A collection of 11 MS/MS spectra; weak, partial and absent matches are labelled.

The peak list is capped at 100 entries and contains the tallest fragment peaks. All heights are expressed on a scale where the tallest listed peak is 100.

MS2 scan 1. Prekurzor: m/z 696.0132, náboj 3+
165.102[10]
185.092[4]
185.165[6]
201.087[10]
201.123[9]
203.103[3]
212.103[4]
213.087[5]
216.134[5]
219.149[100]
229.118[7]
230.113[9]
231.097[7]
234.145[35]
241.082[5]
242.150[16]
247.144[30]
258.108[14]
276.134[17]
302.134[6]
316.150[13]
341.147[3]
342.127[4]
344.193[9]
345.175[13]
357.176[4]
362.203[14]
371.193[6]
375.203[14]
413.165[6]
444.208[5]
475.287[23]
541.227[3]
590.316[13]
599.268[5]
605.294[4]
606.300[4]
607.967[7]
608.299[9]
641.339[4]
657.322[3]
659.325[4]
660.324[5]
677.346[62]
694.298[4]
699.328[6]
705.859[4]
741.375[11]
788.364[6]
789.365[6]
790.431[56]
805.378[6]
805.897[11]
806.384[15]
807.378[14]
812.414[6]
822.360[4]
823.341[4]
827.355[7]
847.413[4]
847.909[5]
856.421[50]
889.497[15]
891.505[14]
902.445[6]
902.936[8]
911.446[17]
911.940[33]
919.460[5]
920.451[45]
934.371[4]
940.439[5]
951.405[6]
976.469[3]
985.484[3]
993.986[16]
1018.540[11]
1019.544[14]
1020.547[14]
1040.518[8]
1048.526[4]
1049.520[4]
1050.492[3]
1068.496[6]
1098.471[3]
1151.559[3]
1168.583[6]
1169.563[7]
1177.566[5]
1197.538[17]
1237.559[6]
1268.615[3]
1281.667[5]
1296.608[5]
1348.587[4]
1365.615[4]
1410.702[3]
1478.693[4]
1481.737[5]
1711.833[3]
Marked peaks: 219.149 -> a2; 677.346 -> y6; 790.431 -> y7; 856.421 -> y15(2+); 920.451 -> y16(2+); 234.145 -> y2; 911.940 -> y16-NH3(2+); 247.144 -> b2; 475.287 -> y4; 276.134 -> internal FQ; 911.446 -> y16-H2O(2+); 1197.538 -> b10; 242.150 -> internal LQ; 993.986 -> y17(2+); 889.497 -> y8; 375.203 -> b3; 362.203 -> y3; 345.175 -> y3-NH3; 590.316 -> y5; 316.150 -> internal ISD; 805.897 -> y14(2+); 741.375 -> y13(2+); 201.087 -> internal EA; 344.193 -> y3-H2O; 201.123 -> internal IS; 230.113 -> internal QT; 1040.518 -> y9; 231.097 -> internal TE; 229.118 -> internal DL; 1168.583 -> y10; 371.193 -> internal ELQ; 805.378 -> b7; 302.134 -> internal TEA; 660.324 -> y6-NH3; 216.134 -> y2-H2O; 1281.667 -> y11; 444.208 -> internal SDLQ; 847.909 -> y15-NH3(2+); 213.087 -> internal TE-H2O; 1481.737 -> y13; 1296.608 -> b11; 212.103 -> internal QT-H2O; 357.176 -> internal DLQ; 847.413 -> y15-H2O(2+); 605.294 -> b5; 641.339 -> y11(2+); 705.859 -> y12(2+); 1410.702 -> y12; 1151.559 -> y10-NH3; 203.103 -> internal TE-CO; 1268.615 -> a11; 1711.833 -> y15
Proposed peptide: VFQTEAELQEVISDLQSK with a sodium ion in place of a proton (+21.982 Da) (unlocalised), highly likely, 90%
Source protein: DNA repair protein RAD50 (RAD50, Q92878); Residues: 687-704

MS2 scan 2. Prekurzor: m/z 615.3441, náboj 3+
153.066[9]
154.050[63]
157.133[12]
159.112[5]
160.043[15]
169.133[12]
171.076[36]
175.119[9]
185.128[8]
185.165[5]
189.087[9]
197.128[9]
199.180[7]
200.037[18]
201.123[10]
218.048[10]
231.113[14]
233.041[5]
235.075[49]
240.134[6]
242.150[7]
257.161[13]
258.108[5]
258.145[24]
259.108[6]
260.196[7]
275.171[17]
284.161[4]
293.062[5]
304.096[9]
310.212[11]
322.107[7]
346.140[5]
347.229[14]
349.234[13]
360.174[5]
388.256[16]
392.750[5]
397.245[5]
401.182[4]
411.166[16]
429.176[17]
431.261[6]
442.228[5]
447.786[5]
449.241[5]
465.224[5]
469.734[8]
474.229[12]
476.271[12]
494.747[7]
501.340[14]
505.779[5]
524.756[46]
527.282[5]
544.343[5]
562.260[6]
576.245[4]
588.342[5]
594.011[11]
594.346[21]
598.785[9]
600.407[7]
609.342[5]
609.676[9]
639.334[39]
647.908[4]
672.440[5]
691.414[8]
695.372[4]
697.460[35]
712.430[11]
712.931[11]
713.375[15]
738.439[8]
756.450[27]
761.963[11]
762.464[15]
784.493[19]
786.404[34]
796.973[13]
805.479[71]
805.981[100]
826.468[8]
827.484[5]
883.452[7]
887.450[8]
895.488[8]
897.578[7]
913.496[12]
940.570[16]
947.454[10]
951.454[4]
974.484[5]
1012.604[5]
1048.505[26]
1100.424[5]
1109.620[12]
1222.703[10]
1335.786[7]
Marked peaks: 697.460 -> y6; 258.145 -> y2-NH3; 784.493 -> y7; 275.171 -> y2; 388.256 -> y3; 501.340 -> y4; 257.161 -> y2-H2O; 349.234 -> y6(2+); 474.229 -> b8(2+); 947.454 -> b8; 609.676 -> p-H2O(3+) 13C; 897.578 -> y8; 600.407 -> y5; 360.174 -> b6(2+); 1012.604 -> y9; 465.224 -> b8-H2O(2+); 609.342 -> p-H2O(3+); 392.750 -> y7(2+)
Proposed peptide: [Carbamidomethyl]-SMSVEKIDISPVLLQK, less likely, 30%; alternatively SMSVEK[Carbamidomethyl]IDISPVLLQK, less likely, 30%; alternatively SM[Carbamidomethyl]SVEKIDISPVLLQK, less likely, 5%; alternatively SMSVE[Carbamidomethyl]KIDISPVLLQK, less likely, 5%
Same sequence; the site is what is uncertain.

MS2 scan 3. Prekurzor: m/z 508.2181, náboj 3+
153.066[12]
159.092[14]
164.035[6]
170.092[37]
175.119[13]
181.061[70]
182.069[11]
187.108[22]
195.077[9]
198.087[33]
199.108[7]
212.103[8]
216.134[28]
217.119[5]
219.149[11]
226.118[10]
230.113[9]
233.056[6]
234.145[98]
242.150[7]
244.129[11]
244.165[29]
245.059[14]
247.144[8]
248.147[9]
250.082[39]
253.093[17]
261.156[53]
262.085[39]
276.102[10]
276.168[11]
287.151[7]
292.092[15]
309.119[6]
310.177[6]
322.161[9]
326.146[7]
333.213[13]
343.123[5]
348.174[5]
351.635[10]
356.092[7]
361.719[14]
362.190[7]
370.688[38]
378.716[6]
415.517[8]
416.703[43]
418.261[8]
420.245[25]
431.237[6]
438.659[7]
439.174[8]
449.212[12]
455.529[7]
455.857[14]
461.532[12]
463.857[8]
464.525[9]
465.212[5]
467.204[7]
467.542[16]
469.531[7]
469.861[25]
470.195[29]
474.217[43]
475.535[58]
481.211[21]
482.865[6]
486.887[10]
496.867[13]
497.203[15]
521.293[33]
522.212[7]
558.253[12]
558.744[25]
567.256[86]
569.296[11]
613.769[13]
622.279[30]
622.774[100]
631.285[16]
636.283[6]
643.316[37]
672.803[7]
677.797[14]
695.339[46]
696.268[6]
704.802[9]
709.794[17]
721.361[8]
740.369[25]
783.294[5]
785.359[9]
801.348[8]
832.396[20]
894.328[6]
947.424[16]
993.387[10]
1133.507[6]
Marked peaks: 622.774 -> y10-NH3(2+); 234.145 -> y2; 567.256 -> y9(2+); 695.339 -> y6; 474.217 -> y8(2+); 416.703 -> y7(2+); 262.085 -> b2; 521.293 -> y5; 198.087 -> b2-CH4SO; 622.279 -> y10-H2O(2+); 216.134 -> y2-H2O; 558.744 -> y9-NH3(2+); 420.245 -> y4; 187.108 -> internal SV; 832.396 -> y7; 253.093 -> internal DH; 947.424 -> y8; 631.285 -> y10(2+); 159.092 -> immonium W; 245.059 -> b2-NH3; 333.213 -> y3; 558.253 -> y9-H2O(2+); 276.102 -> internal M[Oxidation]Q; 486.887 -> p-CH4SO(3+); 704.802 -> y11(2+); 439.174 -> internal WDH; 672.803 -> y11-CH4SO(2+); 326.146 -> b3-CH4SO; 1133.507 -> y9; 465.212 -> y8-H2O(2+); 217.119 -> y2-NH3; 348.174 -> y6(2+)
Proposed peptide: NM[Oxidation]QWDHC[Propionamide]TSVSK, highly likely, 90%
Monoisotopic mass: 1521.6340 Da; Intensity explained: 46%; Backbone bonds with an ion: 10 of 11; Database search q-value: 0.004; Source protein: Serine-protein kinase ATM (ATM, Q13315); Residues: 2106-2117

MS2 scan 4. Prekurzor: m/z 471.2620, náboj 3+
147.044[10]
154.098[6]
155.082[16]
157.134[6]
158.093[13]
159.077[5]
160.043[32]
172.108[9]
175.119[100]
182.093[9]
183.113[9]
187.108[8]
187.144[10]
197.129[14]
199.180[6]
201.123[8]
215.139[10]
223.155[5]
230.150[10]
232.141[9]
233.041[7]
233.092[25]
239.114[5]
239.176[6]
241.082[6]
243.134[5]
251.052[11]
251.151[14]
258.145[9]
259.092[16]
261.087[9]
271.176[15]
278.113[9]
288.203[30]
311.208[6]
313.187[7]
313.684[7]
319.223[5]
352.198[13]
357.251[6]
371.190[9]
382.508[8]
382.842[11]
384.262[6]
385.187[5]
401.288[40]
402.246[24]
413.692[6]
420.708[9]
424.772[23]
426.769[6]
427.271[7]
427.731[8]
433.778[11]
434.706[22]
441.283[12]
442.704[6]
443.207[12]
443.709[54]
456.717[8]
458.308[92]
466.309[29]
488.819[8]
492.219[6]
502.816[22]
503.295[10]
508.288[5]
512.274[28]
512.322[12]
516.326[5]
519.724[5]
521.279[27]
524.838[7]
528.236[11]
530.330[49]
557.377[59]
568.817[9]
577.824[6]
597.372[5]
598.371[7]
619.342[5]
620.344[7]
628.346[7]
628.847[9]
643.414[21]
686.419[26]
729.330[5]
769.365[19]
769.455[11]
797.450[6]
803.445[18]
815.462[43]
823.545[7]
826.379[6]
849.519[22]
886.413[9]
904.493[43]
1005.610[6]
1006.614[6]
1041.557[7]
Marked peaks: 175.119 -> y1; 530.330 -> y4; 904.493 -> y7; 401.288 -> y3; 288.203 -> y2; 512.274 -> y8-H2O(2+); 521.279 -> y8(2+); 643.414 -> y5; 769.365 -> b6; 803.445 -> y6; 271.176 -> y2-NH3; 158.093 -> y1-NH3; 352.198 -> internal TLH; 512.322 -> y4-H2O; 230.150 -> a2; 568.817 -> y9-H2O(2+); 628.847 -> y10(2+) 13C; 258.145 -> b2; 1041.557 -> y8; 628.346 -> y10(2+); 384.262 -> y3-NH3; 577.824 -> y9(2+); 385.187 -> b6(2+); 508.288 -> b4
Proposed peptide: K[Formyl]TLHTC[Carbamidomethyl]LELLR, more likely than not, 65%; alternatively [Formyl]-KTLHTC[Carbamidomethyl]LELLR, less likely, 20%
Same sequence; the site is what is uncertain.
Source protein: Double-strand break repair protein MRE11 (MRE11, P49959); Residues: 70-80

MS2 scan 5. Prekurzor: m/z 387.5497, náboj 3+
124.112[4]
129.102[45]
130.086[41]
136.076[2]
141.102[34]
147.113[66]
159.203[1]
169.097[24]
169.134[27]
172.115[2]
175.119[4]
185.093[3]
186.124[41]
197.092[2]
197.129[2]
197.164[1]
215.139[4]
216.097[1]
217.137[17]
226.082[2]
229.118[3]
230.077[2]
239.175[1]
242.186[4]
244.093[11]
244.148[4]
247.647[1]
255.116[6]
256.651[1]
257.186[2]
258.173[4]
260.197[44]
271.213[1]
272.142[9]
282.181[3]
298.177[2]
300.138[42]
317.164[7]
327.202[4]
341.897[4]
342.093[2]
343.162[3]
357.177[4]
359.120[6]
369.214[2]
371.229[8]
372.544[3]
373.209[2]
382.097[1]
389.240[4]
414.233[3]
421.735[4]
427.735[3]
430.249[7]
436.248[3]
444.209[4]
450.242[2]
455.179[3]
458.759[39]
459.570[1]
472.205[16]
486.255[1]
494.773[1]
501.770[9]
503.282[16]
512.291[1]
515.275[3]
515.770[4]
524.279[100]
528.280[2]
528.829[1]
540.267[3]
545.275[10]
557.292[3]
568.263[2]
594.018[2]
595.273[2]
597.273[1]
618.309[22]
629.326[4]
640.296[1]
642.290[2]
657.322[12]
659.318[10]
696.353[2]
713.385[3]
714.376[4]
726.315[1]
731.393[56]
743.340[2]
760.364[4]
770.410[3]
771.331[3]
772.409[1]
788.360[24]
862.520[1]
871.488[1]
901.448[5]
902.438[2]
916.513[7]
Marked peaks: 524.279 -> y8(2+); 147.113 -> y1; 731.393 -> y6; 129.102 -> y1-H2O; 260.197 -> y2; 130.086 -> y1-NH3; 458.759 -> y7(2+); 618.309 -> y5; 217.137 -> a2; 503.282 -> y4; 472.205 -> internal LDNE; 244.093 -> internal NE; 545.275 -> internal MK[Carbamidomethyl]LD; 371.229 -> y3-H2O; 430.249 -> b3; 317.164 -> internal MK[Carbamidomethyl]; 916.513 -> y7; 359.120 -> internal DNE; 901.448 -> b7; 242.186 -> y2-H2O; 357.177 -> internal NEI; 515.770 -> y8-NH3(2+); 389.240 -> y3; 713.385 -> y6-H2O; 515.275 -> y8-H2O(2+); 229.118 -> internal LD; 343.162 -> internal LDN; 414.233 -> internal K[Carbamidomethyl]LD; 230.077 -> internal DN; 450.242 -> y7-NH3(2+); 528.280 -> internal K[Carbamidomethyl]LDN; 226.082 -> internal NE-H2O; 772.409 -> b6; 216.097 -> internal NE-CO; 486.255 -> y4-NH3
Proposed peptide: IMK[Carbamidomethyl]LDNEIK, more likely than not, 75%

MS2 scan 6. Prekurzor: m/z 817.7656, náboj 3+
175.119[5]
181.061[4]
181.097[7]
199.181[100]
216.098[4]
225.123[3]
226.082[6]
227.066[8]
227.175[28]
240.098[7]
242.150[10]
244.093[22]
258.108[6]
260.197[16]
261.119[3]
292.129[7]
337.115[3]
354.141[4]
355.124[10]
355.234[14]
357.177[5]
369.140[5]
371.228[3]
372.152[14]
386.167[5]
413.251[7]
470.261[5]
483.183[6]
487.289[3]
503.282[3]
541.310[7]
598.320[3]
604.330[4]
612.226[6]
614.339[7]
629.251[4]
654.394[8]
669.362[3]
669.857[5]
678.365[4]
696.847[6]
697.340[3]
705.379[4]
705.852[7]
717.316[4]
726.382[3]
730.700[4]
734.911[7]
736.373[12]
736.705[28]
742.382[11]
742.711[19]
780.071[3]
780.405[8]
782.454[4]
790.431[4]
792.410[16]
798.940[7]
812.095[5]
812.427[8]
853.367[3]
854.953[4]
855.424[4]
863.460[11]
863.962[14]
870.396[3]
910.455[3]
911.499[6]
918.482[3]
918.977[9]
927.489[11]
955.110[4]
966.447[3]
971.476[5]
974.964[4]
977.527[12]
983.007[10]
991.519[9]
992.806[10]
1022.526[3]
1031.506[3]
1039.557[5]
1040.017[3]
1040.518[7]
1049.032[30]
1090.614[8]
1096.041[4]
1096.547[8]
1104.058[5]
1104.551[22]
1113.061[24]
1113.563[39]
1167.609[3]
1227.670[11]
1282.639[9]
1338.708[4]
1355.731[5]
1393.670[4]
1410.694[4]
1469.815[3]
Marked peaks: 199.181 -> a2; 1113.563 -> y18(2+) 13C; 1049.032 -> y17(2+); 227.175 -> b2; 1113.061 -> y18(2+); 244.093 -> internal QD; 1104.551 -> y18-NH3(2+); 742.711 -> y18(3+) 13C; 260.197 -> y2; 792.410 -> y7; 863.962 -> y14(2+) 13C; 372.152 -> internal QDQ; 355.234 -> b3; 977.527 -> y8; 742.382 -> y18(3+); 863.460 -> y14(2+); 1227.670 -> y10; 927.489 -> y15(2+); 242.150 -> internal IQ; 983.007 -> y16-NH3(2+); 918.977 -> y15-NH3(2+); 991.519 -> y16(2+); 780.405 -> y19(3+) 13C; 1090.614 -> y9; 812.427 -> p-NH3(3+) 13C; 1040.518 -> y17-NH3(2+); 614.339 -> y10(2+); 240.098 -> internal QE-H2O; 798.940 -> y13(2+); 734.911 -> y12(2+); 258.108 -> internal QE; 1104.058 -> y18-H2O(2+); 669.857 -> y11-NH3(2+); 470.261 -> b4; 1355.731 -> y11; 357.177 -> internal IQD; 386.167 -> internal QQE; 812.095 -> p-NH3(3+); 790.431 -> y13-NH3(2+); 1338.708 -> y11-NH3; 705.379 -> y6; 854.953 -> y14-NH3(2+); 604.330 -> y5; 678.365 -> y11(2+); 855.424 -> b7; 216.098 -> internal TN; 918.482 -> y15-H2O(2+); 598.320 -> b5; 780.071 -> y19(3+); 503.282 -> y4; 669.362 -> y11-H2O(2+); 487.289 -> internal LK[Carbamidomethyl]ST; 371.228 -> y3-H2O; 726.382 -> b6; 966.447 -> b8-NH3
Proposed peptide: LIQDQQEQIQHLK[Carbamidomethyl]STTNELK, highly likely, 90%
Monoisotopic mass: 2450.2765 Da; Intensity explained: 70%; Backbone bonds with an ion: 17 of 19; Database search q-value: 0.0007; Source protein: DNA repair protein RAD50 (RAD50, Q92878); Residues: 852-871

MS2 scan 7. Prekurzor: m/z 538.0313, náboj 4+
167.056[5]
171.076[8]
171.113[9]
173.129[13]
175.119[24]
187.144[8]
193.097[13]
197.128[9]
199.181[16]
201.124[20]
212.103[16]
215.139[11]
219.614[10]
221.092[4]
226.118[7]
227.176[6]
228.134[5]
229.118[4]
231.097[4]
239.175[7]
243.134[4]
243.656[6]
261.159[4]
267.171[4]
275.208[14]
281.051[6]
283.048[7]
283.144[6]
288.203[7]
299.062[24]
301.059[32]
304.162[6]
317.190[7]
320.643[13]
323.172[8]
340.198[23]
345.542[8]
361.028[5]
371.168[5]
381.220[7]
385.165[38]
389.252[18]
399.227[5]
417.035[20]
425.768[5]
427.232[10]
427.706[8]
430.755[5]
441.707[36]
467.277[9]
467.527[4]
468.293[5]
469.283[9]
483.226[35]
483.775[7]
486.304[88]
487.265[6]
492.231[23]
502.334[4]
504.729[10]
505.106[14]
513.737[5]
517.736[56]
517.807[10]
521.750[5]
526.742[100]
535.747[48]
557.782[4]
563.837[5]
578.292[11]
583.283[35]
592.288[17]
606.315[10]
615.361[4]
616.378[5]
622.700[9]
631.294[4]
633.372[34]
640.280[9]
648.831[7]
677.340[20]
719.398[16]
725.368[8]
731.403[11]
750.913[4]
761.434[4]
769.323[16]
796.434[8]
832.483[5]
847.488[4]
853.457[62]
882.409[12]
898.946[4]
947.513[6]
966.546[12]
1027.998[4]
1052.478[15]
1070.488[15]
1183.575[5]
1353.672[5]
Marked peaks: 526.742 -> b9-H2O(2+); 486.304 -> y4; 853.457 -> y7; 535.747 -> b9(2+); 385.165 -> b6(2+); 441.707 -> b7(2+); 583.283 -> b10-H2O(2+); 483.226 -> b8-H2O(2+); 633.372 -> y5; 340.198 -> internal PNK; 492.231 -> b8(2+); 201.124 -> internal SL; 677.340 -> b12(2+); 389.252 -> y3; 592.288 -> b10(2+); 769.323 -> b6; 199.181 -> internal LL-CO; 212.103 -> internal PN; 1070.488 -> b9; 1052.478 -> b9-H2O; 275.208 -> y2; 193.097 -> internal GY-CO; 320.643 -> b5(2+); 173.129 -> internal SL-CO; 882.409 -> b7; 966.546 -> y8; 215.139 -> internal LT; 219.614 -> b3(2+); 427.232 -> y7(2+); 640.280 -> b5; 197.128 -> internal LT-H2O; 171.113 -> internal LG; 796.434 -> y6; 187.144 -> internal LT-CO; 483.775 -> y8(2+); 317.190 -> y5(2+); 648.831 -> b11(2+); 243.656 -> y4(2+); 227.176 -> internal LL; 487.265 -> internal FPNK; 1353.672 -> b12; 468.293 -> y4-H2O; 1183.575 -> b10; 243.134 -> internal EL; 221.092 -> internal GY
Proposed peptide: SRH[Carbamidomethyl]SDELTSLLGYFPNKK, about even, 60%; alternatively [Carbamidomethyl]-SRHSDELTSLLGYFPNKK, less likely, 10%
Same sequence; the site is what is uncertain.

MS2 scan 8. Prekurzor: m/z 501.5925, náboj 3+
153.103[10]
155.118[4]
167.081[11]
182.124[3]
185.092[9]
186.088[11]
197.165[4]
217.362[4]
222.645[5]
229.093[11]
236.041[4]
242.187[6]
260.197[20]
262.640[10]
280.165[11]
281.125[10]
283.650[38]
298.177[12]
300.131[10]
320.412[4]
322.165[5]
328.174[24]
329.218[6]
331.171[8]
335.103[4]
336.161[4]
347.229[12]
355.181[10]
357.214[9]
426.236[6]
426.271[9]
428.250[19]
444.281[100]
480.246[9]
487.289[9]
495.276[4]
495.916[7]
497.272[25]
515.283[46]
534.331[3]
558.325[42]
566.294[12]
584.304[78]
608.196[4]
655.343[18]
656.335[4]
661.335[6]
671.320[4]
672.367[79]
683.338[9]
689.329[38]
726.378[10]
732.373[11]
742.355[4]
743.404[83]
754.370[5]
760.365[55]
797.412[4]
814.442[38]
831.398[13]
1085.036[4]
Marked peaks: 444.281 -> y4; 743.404 -> y7; 672.367 -> y6; 760.365 -> b7; 515.283 -> b5; 558.325 -> y5; 814.442 -> y8; 689.329 -> b6; 497.272 -> b5-H2O; 328.174 -> y6-NH3(2+); 260.197 -> y2; 428.250 -> b4; 655.343 -> y6-NH3; 831.398 -> b8; 347.229 -> y3; 298.177 -> internal PSL; 186.088 -> internal AN; 167.081 -> internal PS-H2O; 732.373 -> a7; 280.165 -> internal PSL-H2O; 229.093 -> internal NN; 726.378 -> y7-NH3; 300.131 -> internal ANN; 487.289 -> a5; 357.214 -> b3; 426.271 -> y4-H2O; 185.092 -> internal PS; 495.916 -> p-NH3(3+); 661.335 -> a6; 242.187 -> b2; 329.218 -> a3; 222.645 -> y4(2+); 797.412 -> y8-NH3; 336.161 -> b6-H2O(2+); 742.355 -> b7-H2O; 671.320 -> b6-H2O
Proposed peptide: KLDASC[Propionamide]AANNPSLK, highly likely, 90%
Monoisotopic mass: 1501.7559 Da; Intensity explained: 75%; Backbone bonds with an ion: 11 of 13; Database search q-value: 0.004; Source protein: Serine-protein kinase ATM (ATM, Q13315); Residues: 2318-2331

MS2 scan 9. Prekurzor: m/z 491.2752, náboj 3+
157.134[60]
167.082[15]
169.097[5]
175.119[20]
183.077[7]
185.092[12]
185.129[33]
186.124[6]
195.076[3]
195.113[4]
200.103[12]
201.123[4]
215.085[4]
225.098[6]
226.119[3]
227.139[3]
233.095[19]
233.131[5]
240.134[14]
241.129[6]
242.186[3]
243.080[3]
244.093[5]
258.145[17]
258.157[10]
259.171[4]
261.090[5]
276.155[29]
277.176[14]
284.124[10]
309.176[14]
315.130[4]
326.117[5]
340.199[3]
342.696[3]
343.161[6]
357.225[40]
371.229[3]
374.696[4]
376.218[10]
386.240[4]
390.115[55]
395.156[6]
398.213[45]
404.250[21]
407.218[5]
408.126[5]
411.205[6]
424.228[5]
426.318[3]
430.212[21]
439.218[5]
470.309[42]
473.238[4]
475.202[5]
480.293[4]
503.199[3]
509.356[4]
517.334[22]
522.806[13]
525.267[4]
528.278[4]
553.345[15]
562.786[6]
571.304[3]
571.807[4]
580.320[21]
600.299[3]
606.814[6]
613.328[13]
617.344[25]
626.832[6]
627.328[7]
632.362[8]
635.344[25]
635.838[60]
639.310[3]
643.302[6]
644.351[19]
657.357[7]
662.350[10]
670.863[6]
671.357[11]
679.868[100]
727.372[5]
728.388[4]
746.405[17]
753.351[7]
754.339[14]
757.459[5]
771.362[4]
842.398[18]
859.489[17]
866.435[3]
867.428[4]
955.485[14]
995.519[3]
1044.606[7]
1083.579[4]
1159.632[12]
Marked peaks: 679.868 -> y11(2+); 157.134 -> a2; 635.838 -> y10-NH3(2+); 185.129 -> b2; 276.155 -> y2; 635.344 -> y10-H2O(2+); 517.334 -> y4; 404.250 -> y3; 580.320 -> y9(2+); 644.351 -> y10(2+); 746.405 -> y6; 258.145 -> y2-H2O; 859.489 -> y7; 955.485 -> b8; 522.806 -> y8(2+); 613.328 -> b5; 1159.632 -> y9; 200.103 -> internal AQ; 671.357 -> y11-NH3(2+); 632.362 -> y5; 1044.606 -> y8; 670.863 -> y11-H2O(2+); 343.161 -> internal LND; 244.093 -> internal QD; 259.171 -> y4(2+); 528.278 -> internal DK[Carbamidomethyl]LN; 315.130 -> internal AQD; 386.240 -> y3-H2O; 728.388 -> y6-H2O; 571.807 -> y9-NH3(2+); 371.229 -> internal IKE; 242.186 -> internal IK
Proposed peptide: IAQDK[Carbamidomethyl]LNDIKEK, highly likely, 90%
Monoisotopic mass: 1470.8042 Da; Intensity explained: 47%; Backbone bonds with an ion: 10 of 11; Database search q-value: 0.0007; Source protein: DNA repair protein RAD50 (RAD50, Q92878); Residues: 939-950

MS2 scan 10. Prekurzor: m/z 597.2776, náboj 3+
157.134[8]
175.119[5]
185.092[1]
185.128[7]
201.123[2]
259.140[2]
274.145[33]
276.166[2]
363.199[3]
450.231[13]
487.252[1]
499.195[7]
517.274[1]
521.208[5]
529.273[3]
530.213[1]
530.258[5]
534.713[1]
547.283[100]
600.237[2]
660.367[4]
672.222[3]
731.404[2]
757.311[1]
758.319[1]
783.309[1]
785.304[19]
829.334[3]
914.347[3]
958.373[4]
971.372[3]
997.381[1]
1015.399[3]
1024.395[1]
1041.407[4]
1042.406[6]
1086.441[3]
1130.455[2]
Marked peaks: 547.283 -> y5; 274.145 -> y5(2+); 450.231 -> y4; 157.134 -> a2; 185.128 -> b2; 530.258 -> y5-NH3; 175.119 -> y1; 660.367 -> y6; 958.373 -> b8; 1041.407 -> b9-H2O; 829.334 -> b7; 363.199 -> y3; 529.273 -> y5-H2O; 276.166 -> y2; 731.404 -> y7; 1130.455 -> b10; 259.140 -> y2-NH3; 201.123 -> internal VT; 185.092 -> internal PS
Proposed peptide: ALVTYDLETAIPSSTR with an iron(III) ion in place of three protons (+52.911 Da) (unlocalised), highly likely, 90%
Source protein: Serine-protein kinase ATM (ATM, Q13315); Residues: 2045-2060

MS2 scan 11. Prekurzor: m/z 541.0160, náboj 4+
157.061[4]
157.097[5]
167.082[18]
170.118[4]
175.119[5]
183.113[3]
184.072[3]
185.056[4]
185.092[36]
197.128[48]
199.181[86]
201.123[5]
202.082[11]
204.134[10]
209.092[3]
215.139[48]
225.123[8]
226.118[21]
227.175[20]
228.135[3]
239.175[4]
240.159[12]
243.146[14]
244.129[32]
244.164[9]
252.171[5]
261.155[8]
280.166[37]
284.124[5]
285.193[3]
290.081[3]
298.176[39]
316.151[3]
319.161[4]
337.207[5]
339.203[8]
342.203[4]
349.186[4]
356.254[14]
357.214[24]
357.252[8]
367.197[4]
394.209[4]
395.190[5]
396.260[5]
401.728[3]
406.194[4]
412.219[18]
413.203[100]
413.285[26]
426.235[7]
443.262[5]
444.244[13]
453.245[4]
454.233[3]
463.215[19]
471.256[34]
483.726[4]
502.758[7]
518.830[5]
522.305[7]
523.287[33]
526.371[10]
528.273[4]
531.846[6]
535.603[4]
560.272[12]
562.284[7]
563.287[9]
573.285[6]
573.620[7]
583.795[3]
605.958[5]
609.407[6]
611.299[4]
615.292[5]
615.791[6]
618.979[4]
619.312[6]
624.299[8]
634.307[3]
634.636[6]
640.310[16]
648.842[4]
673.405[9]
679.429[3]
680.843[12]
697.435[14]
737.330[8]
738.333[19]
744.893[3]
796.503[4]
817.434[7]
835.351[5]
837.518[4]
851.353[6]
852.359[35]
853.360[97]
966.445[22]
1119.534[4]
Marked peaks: 215.139 -> a2; 640.310 -> y16(3+); 680.843 -> y11(2+); 560.272 -> y9(2+); 673.405 -> y5; 225.123 -> b2-H2O; 624.299 -> y10(2+); 573.620 -> y14(3+) 13C; 502.758 -> y8(2+); 615.791 -> y10-NH3(2+); 573.285 -> y14(3+); 337.207 -> y5(2+); 615.292 -> y10-H2O(2+); 611.299 -> y15(3+); 1119.534 -> y9; 401.728 -> y6(2+); 744.893 -> y12(2+); 454.233 -> y11(3+)
Proposed peptide: EISNNDKLQDDSEMLPK[Carbamidomethyl]K, less likely, 15%; alternatively EISNNDKLQDDSEMLPKK[Carbamidomethyl], less likely, 10%; alternatively EISNNDKLQDDSEM[Carbamidomethyl]LPKK, less likely, 10%
Same sequence; the site is what is uncertain.

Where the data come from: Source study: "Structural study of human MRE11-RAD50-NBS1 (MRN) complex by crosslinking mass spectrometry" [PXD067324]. This sample is of Homo sapiens origin. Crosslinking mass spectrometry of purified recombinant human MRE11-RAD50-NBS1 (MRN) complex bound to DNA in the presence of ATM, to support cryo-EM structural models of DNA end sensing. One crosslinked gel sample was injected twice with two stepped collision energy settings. Digestion of the proteins employed trypsin. Measured on Orbitrap Exploris 480. Fragments with a clear isotope pattern were recalculated as singly charged ions.